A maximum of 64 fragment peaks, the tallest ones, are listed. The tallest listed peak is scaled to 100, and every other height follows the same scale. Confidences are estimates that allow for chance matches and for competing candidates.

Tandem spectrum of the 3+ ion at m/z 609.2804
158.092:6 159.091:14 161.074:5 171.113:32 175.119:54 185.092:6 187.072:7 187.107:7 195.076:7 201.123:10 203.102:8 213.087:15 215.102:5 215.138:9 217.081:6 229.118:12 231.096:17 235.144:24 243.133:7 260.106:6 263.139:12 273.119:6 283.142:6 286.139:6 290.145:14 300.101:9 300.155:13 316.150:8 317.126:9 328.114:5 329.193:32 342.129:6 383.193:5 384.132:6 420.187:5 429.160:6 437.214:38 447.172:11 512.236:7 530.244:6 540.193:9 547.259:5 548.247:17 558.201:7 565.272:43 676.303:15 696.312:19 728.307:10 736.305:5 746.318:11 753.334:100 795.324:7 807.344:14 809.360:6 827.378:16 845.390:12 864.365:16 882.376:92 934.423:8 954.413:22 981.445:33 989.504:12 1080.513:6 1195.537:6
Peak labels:
y1-NH3: 158.092
b2: 171.113
y1: 175.119
internal EG: 187.072
internal DV-CO: 187.107
internal VE-CO: 201.123
internal ET-CO: 203.102
internal ET-H2O: 213.087
internal DV: 215.102
internal LE-CO: 215.138
internal TD: 217.081
internal VE: 229.118
internal ET: 231.096
internal LE: 243.133
internal MQ: 260.106
y2-NH3: 273.119
y4++: 283.142
internal VEG: 286.139
y2: 290.145
b3: 300.155
internal TDV: 316.150
internal GMQ: 317.126
b4-H2O: 383.193
y3-NH3: 420.187
y3: 437.214
internal TETD: 447.172
b5-H2O: 512.236
b5: 530.244
y4-H2O: 547.259
y4-NH3: 548.247
y4: 565.272
y5: 696.312
b7-H2O: 728.307
y6-NH3: 736.305
b7: 746.318
y6: 753.334
b8-H2O: 827.378
b8: 845.390
y7-H2O: 864.365
y7: 882.376
y8: 981.445
y9: 1080.513
y10: 1195.537
Proposed peptide: GLETETDVVEGMQFDR (high)
Molecular formula: C76H120N20O30S | Calculated mass: 1824.8200 Da | Error: -0.3 ppm | Share of listed intensity explained: 76% | Bond coverage: 13 of 15 | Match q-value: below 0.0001 | Observed mass: 1824.819 Da | Stretches of unproven order: G1-L2, T4-E5

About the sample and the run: The study's record names Alteromonas macleodii and Ruegeria pomeroyi DSS-3. Experimental condition: strain: DSS-3; material: cells; medium: acetate. Peptides were generated by digestion with trypsin. The spectra were recorded on Orbitrap Fusion.